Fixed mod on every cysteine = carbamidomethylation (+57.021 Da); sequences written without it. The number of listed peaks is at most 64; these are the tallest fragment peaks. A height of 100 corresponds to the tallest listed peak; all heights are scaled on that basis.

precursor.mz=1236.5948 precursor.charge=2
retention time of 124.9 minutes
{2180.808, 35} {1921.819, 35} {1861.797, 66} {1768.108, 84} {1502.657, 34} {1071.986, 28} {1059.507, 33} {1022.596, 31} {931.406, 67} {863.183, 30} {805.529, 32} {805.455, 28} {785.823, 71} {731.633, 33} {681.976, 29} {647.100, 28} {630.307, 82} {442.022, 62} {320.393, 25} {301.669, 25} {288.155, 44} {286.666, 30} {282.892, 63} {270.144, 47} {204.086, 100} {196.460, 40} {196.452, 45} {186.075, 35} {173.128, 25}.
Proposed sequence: TVSLPLPDFGPDSSAQTEPDAAEK
Chance of being right: 0.60
Precursor neutral mass: 2471.175 Da
Peak labels:
- 173.128: a2
- 270.144: b3-H2O
- 288.155: b3
- 630.307: y6
- 931.406: y18(2+)
- 1502.657: y15
- 1861.797: y18

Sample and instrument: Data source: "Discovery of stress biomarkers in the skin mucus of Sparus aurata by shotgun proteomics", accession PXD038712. Sample source (organism): Sparus aurata. Sample conditions: material: skin mucus; treatment: repeated net-handling. Proteins were cut into peptides with trypsin. Data acquired on Q Exactive.